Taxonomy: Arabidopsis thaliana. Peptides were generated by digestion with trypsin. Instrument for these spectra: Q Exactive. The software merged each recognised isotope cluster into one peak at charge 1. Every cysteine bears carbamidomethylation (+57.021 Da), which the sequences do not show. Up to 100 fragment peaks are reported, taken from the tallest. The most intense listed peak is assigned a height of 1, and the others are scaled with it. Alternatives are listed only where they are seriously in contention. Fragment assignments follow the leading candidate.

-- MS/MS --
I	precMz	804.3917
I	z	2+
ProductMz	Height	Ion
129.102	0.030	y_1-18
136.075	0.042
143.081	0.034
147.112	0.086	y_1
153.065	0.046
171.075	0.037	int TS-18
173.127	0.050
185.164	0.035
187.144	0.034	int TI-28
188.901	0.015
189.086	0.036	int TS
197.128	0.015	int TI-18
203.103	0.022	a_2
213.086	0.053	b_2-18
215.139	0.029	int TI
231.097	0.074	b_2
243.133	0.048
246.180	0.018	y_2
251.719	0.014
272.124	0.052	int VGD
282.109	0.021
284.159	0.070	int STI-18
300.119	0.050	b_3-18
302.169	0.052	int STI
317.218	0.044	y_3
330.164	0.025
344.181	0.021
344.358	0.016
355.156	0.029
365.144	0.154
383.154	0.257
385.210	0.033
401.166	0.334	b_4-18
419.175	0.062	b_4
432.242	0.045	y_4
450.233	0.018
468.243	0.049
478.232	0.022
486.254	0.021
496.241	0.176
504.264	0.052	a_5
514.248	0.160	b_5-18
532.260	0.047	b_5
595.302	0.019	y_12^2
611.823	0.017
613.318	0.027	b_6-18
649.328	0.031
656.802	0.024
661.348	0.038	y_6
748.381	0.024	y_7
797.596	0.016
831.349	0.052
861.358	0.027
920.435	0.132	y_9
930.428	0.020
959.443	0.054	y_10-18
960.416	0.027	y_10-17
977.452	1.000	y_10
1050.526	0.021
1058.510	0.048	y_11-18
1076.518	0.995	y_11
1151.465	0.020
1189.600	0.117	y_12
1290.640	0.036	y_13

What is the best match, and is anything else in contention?
ETSTIVGDGSTQDAVK
Confidence: 99%
Could also be: none

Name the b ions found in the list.
b2, b4 and b5.

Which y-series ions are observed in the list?
y1, y2, y3, y4, y6, y7, y9, y10, y11, y12 and y13.

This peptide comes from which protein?
Chaperonin 60 subunit beta 1, chloroplastic (CPN60B1, P21240), residues 382 to 397.

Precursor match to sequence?
m/z calculated: 804.3916. Resulting error: +0.1 ppm.